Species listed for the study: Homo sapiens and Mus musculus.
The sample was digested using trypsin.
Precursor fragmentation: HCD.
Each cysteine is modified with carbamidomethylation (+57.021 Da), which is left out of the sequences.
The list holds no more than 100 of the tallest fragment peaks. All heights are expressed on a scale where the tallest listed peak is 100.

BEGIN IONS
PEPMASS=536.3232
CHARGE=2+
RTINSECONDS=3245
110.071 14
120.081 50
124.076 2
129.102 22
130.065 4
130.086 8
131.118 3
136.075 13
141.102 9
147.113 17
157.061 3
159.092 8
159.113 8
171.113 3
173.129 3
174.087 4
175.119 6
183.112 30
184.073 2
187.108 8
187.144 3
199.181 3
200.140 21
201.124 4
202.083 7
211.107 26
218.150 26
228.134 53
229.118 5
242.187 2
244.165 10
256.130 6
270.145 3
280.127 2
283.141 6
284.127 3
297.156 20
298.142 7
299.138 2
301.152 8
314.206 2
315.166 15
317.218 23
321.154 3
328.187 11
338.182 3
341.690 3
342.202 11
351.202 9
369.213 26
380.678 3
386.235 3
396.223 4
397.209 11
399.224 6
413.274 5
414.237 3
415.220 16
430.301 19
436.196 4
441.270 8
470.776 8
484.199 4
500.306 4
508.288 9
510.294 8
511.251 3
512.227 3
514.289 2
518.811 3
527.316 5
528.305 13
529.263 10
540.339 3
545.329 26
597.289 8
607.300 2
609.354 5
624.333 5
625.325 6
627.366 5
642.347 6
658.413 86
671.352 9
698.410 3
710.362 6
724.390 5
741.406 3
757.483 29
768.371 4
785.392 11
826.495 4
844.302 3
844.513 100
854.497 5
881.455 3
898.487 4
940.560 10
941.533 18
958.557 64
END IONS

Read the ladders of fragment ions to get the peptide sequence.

The neutral mass of the precursor (m/z 536.3232, 2+) is 1070.632 Da.

y ions: C-terminus first, starting mass water plus a proton (19.018):
y1 147.113: +128.095 = K
y2 218.150: +71.037 = A
y3 317.218: +99.068 = V
y4 430.301: +113.083 = L/I
y5 545.329: +115.028 = D
y6 658.413: +113.084 = L/I
y7 757.483: +99.070 = V
y8 844.513: +87.030 = S
y9 958.557: +114.044 = N
From the final y ion to the whole peptide (MH+): 113.08 = L/I

b-ion ladder, read starting at the N-terminus, from a single proton (1.007):
b2 228.134: +227.127 = tentatively A + R, or L/I + N, or Q + V, order unknown
b3 315.166: +87.032 = S
b4 414.237: +99.071 = V
b5 527.316: +113.079 = L/I
b6 642.347: +115.031 = D
b8 854.497: +212.150 = tentatively L/I + V, order unknown
Delta (MH+ - H2O - last b): 199.13 = tentatively A + K, order unknown

The match is the peptide INSVLDIVAK. Its calculated mass is 1070.634 Da. Note that the steps do not separate L from I.

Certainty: 99%
Explained peaks: y8 = 844.513; y6 = 658.413; y9 = 958.557; b2 = 228.134; y7 = 757.483; b2-17 = 211.107; y5 = 545.329; y2 = 218.150; y3 = 317.218; y1-18 = 129.102; a2 = 200.140; b3-18 = 297.156; y4 = 430.301; y9-17 = 941.533; y1 = 147.113; int SVLD = 415.220; b3 = 315.166; y5-17 = 528.305; int LDI = 342.202; int VLD = 328.187; b4-17 = 397.209; int VLDI = 441.270; y9-18^2+ = 470.776; y1-17 = 130.086; int SV-28 = 159.113; int NSV = 301.152; b5-17 = 510.294; int SV = 187.108; int NS = 202.083; b3-17 = 298.142; int DIVA = 399.224; b6 = 642.347; int NSV-18 = 283.141; b8 = 854.497; int LD = 229.118; b5 = 527.316; b6-18 = 624.333; y4-17 = 413.274; int NS-28 = 174.087; y8-18 = 826.495; y2-17 = 201.124; b4-18 = 396.223; int VA = 171.113; b4 = 414.237; int NS-18 = 184.073
Likely co-fragmented peptide: MTHNLLLNYGLYR (3+), giving y1 = 175.119; y2 = 338.182; b4 = 484.199; y4 = 508.288; y5 = 671.352; b6 = 710.362; y6 = 785.392